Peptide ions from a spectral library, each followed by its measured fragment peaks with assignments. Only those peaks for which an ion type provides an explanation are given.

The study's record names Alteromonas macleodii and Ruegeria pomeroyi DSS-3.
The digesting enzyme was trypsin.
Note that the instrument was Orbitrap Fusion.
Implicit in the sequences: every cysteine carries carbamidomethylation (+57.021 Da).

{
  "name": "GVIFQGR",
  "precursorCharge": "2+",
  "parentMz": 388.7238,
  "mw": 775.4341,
  "moz": [620.351,507.267,490.238,360.198,270.180,232.140,175.119,158.092,157.097],
  "h": [643,1000,47,372,42,108,742,191,150],
  "ion": ["y5","y4","y4-NH3","y3","b3","y2","y1","y1-NH3","b2"]
}
Confidence: secure

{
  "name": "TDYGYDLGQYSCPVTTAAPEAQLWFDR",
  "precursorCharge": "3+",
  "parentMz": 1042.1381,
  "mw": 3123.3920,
  "moz": [1701.841,1505.740,1423.540,1404.686,1303.642,1233.611,1232.604,1176.489,1161.568,1144.547,1064.520,1013.427,995.417,935.474,885.364,864.432,828.337,736.377,715.260,697.249,623.293,617.309,616.805,600.229,581.286,539.279,499.180,437.218,437.165,426.196,380.145,357.158,336.118,299.174,298.175,298.139,290.145,280.166,279.097,227.103,221.092,217.081,201.123,199.108,197.128,175.119,173.092,169.133],
  "h": [46,131,64,106,122,322,292,43,1000,33,60,72,32,164,33,43,79,82,50,37,138,40,37,51,152,34,60,81,47,69,40,45,57,42,76,78,35,82,31,114,32,54,32,77,90,186,40,180],
  "ion": ["y15","y13","b12","y12","y11","y10 isotope","y10","b10","y9","y9-NH3","y8","b9","b9-H2O","y7","b8","y6","b7","y5","b6","b6-H2O","y4","y10++ isotope","y10++","b5","y9++","internal PEAQL","internal DYGY","y3","b4","internal PEAQ","b3","internal CPV","internal DYG","internal LGQ","internal PVT","internal APE","y2","internal PVT-H2O","internal DY","internal PE","internal YG","b2","internal VT","internal PE-CO","internal PV","y1","internal TA","internal PV-CO"]
}
Confidence: secure

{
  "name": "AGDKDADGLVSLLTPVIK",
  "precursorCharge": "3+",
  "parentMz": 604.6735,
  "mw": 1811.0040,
  "moz": [1011.474,870.566,843.383,783.536,730.297,673.275,670.449,652.441,558.252,557.365,487.215,456.318,411.261,310.212,298.176,260.197],
  "h": [150,643,959,199,635,148,768,133,123,585,127,1000,144,233,170,408],
  "ion": ["b11-H2O","y8","b9","y7","b8","b7","y6","y6-H2O","b6","y5","b5","y4","internal LTPV","internal PVI","internal TPV","y2"]
}
Confidence: secure

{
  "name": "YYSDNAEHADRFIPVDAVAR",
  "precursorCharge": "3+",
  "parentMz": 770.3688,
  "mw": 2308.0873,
  "moz": [1073.523,991.987,987.555,983.476,982.982,948.470,890.958,833.933,798.419,734.399,733.895,727.410,716.015,665.364,661.773,630.355,572.334,553.296,531.289,416.262,383.192,364.209,357.176,327.134,312.155,299.139,286.140,175.119,158.092],
  "h": [185,1000,57,134,53,160,236,112,114,240,224,467,63,85,42,58,109,85,87,472,88,70,70,170,77,977,84,235,43],
  "ion": ["y19++","y18++","y9","y18-NH3++","y18-H2O++","y17++","y16++","y15++","y14++","y13++ isotope","y13++","y7","y19+++","y12++","b11++","y6","y10++","internal PVDAVA","y5","y4","internal PVDA","y7++","internal DAVA","b2","internal PVD","a2","internal VDA","y1","y1-NH3"]
}
Confidence: secure